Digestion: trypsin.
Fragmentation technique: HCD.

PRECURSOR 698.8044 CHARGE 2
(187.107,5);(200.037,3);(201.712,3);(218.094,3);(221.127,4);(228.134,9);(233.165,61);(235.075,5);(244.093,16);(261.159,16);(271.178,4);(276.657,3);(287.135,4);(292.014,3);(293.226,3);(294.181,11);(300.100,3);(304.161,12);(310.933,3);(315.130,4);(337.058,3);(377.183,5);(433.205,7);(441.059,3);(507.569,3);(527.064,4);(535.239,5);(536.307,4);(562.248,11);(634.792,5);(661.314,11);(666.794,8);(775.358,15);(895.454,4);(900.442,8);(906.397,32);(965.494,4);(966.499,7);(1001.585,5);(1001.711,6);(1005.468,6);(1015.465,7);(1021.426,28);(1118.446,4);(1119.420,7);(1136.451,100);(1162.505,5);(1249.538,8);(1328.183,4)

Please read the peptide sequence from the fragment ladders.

Precursor record: m/z 698.8044 | charge 2+ | neutral mass 1395.594 Da.

Beginning at water plus a proton (19.018), read the y ions from the C-terminus:
y2 304.161: +285.143 = tentatively E + R, or V + W, order unknown
y3 433.205: +129.044 = E
y4 562.248: +129.043 = E
y5 661.314: +99.066 = V
y6 775.358: +114.044 = N
y7 906.397: +131.039 = M
y8 1021.426: +115.029 = D
y9 1136.451: +115.025 = D
y10 1249.538: +113.087 = L/I
Delta (MH+ - last y): 147.06 = F

Reading, N- to C-terminus: FLDDMNVEE<285.143> (unresolved stretches are given as masses). L stands for leucine or isoleucine, which have the same mass.

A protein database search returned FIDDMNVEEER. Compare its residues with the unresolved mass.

285.143 = ER (calculated 285.144)
The whole peptide comes to 1395.598 Da, against 1395.594 measured.

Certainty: 99%
Assigned peaks: 233.165 = a2, 261.159 = b2, 287.135 = y2-NH3, 304.161 = y2, 433.205 = y3, 562.248 = y4, 661.314 = y5, 775.358 = y6, 906.397 = y7, 1021.426 = y8, 1118.446 = y9-H2O, 1119.420 = y9-NH3, 1136.451 = y9, 1249.538 = y10